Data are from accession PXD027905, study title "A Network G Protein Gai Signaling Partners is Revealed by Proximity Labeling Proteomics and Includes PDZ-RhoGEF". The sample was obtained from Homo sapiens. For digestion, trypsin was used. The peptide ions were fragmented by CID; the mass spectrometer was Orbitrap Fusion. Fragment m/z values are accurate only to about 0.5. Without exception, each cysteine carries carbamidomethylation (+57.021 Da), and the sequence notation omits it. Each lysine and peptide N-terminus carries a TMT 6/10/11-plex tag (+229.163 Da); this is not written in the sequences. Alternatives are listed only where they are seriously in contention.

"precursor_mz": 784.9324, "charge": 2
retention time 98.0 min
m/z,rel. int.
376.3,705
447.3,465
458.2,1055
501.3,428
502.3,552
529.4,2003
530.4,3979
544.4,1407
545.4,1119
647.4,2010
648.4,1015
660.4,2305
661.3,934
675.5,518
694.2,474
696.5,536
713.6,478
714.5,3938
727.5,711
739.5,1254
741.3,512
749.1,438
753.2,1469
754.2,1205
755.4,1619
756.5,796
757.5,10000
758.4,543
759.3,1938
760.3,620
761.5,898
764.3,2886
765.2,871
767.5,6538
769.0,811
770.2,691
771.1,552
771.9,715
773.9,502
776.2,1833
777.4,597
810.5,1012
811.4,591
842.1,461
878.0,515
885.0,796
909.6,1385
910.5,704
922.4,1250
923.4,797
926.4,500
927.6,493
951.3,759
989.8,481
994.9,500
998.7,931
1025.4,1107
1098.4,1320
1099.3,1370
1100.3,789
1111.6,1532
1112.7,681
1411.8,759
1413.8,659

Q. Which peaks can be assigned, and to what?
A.
* 376.3 = y1 +K
* 647.4 = y4 +PSS
* 810.5 = y5 +Y
* 909.6 = y6 +V
* 1111.6 = y8 +SD
* 458.2 = b2 +LD
* 660.4 = b4 +SD
* 759.3 = b5 +V
* 922.4 = b6 +Y
* 741.3 = b5-H2O
* 776.2 = prec-H2O++
* 648.4 = y4 iso1
* 661.3 = b4 iso1
* 760.3 = b5 iso1
* 811.4 = y5 iso1
* 910.5 = y6 iso1
* 923.4 = b6 iso1
* 1112.7 = y8 iso1

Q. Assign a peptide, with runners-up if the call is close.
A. LDSDVYPSSK
Est. probability: 0.99
Also possible: none in contention

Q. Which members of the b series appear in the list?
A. b2, b4, b5 and b6.

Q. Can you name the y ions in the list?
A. y1, y4, y5, y6 and y8.